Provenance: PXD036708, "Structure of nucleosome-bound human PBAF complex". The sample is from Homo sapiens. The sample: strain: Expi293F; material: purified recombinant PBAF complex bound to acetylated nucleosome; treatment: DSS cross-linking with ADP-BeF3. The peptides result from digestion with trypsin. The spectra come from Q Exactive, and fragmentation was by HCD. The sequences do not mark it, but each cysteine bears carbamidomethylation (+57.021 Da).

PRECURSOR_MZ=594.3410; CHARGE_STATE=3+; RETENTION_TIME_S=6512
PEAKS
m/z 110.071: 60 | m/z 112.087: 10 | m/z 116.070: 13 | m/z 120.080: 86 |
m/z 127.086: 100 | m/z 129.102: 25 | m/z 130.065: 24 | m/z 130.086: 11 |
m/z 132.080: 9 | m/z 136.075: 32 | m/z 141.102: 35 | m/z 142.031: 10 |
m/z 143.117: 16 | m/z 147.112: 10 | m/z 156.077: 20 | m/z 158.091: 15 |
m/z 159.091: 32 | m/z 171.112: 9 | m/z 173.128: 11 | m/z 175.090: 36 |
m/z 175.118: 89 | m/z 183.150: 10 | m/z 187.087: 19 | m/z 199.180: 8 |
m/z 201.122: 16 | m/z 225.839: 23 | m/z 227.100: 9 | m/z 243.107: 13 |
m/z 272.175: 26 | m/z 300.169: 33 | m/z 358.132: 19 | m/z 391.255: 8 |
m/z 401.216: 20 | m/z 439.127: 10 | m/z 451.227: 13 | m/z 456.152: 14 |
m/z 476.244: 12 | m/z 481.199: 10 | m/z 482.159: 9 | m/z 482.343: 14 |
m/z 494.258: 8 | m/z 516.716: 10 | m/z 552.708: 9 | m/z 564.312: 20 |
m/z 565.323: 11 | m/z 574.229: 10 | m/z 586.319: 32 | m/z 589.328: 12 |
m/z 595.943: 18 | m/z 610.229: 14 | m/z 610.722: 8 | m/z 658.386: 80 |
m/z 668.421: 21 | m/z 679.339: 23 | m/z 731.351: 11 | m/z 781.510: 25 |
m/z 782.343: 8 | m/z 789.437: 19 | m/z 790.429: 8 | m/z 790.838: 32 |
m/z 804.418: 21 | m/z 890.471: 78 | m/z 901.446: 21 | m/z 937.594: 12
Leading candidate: RVLLWLVGLQNVFSH
Chance of being right: 99%
Monoisotopic mass: 1780.0148 Da
Precursor mass error: -7.6 ppm
Cleavages seen: 8 of 14
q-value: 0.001
From protein: Histone acetyltransferase KAT2A (KAT2A, Q92830)
Precursor neutral mass: 1780.001 Da
What each peak is: {"b2-NH3 2+": 120.08, "immonium H": 110.07, "immonium W": 159.09, "b6": 781.51, "b5": 668.42, "y8": 901.45, "y1": 156.08, "b4": 482.34, "y8 2+": 451.23, "y2": 243.11, "b8": 937.59, "y6": 731.35, "immonium R-NH3": 112.09, "b6 2+": 391.26}